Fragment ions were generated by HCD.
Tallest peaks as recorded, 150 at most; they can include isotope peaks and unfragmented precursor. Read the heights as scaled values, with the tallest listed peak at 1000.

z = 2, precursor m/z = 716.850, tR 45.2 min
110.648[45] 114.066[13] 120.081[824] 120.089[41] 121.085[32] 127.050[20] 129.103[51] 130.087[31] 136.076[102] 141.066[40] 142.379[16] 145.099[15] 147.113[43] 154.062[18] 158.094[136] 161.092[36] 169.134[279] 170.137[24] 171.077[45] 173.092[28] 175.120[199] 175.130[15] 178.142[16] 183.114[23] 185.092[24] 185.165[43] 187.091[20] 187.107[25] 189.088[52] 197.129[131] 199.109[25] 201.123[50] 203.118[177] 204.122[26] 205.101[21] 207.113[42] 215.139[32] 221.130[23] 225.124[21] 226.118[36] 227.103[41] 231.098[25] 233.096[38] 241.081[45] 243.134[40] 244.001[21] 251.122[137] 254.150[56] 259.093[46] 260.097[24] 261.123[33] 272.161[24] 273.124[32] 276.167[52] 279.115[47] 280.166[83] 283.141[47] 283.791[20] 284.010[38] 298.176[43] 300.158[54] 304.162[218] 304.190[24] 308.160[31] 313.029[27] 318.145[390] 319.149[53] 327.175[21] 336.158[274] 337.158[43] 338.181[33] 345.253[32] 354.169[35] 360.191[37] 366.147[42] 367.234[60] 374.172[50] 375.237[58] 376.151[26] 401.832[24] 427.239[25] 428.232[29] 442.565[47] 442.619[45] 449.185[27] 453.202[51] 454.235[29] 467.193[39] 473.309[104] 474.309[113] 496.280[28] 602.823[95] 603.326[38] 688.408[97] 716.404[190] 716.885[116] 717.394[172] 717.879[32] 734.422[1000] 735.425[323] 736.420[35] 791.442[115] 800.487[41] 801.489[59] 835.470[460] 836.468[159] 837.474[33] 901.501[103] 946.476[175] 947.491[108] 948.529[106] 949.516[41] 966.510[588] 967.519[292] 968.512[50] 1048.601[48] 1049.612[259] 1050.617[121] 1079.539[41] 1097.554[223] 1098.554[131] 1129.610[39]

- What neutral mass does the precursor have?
  1431.685 Da, the result of (m/z minus 1.00728) times 2.

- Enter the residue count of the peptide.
  It has 12 residues.

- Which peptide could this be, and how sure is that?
  1. TSFMMTPYVVTR (confidence 0.90)

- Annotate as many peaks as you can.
  y6	734.422
immonium F	120.081
y8	966.510
y7	835.470
b3-H2O	318.145
y6 iso1	735.425
y8 iso1	967.519
b3	336.158
y9	1097.554
y1	175.120
y7 iso1	836.468
int(FM-CO)	251.122
y1-NH3	158.094
y9 iso1	1098.554
y4	474.309
immonium Y	136.076
y3	375.237
b3-H2O iso1	319.149
y2	276.167
b2	189.088
int(VT)	201.123
int(FM)	279.115
b2-H2O	171.077
b3 iso1	337.158
int(SFM)	366.147
y9-H2O	1079.539
b4	467.193
int(MT)	233.096
int(PYV)	360.191
a2	161.092
y7 iso2	837.474
int(PY)	261.123
immonium F iso1	121.085
a3	308.160
b4-H2O	449.185
int(TP)	199.109
int(VT-H2O)	183.114
int(MT-CO)	205.101

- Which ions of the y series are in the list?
  y1, y2, y3, y4, y6, y7, y8 and y9.

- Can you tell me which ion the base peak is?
  The signal at m/z 734.422 is annotated y6: the last 6 residues (PYVVTR), charge 1+.

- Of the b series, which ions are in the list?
  b2, b3 and b4.

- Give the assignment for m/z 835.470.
  What appears at m/z 835.470 is y7, namely the last 7 residues (TPYVVTR), charge 1+.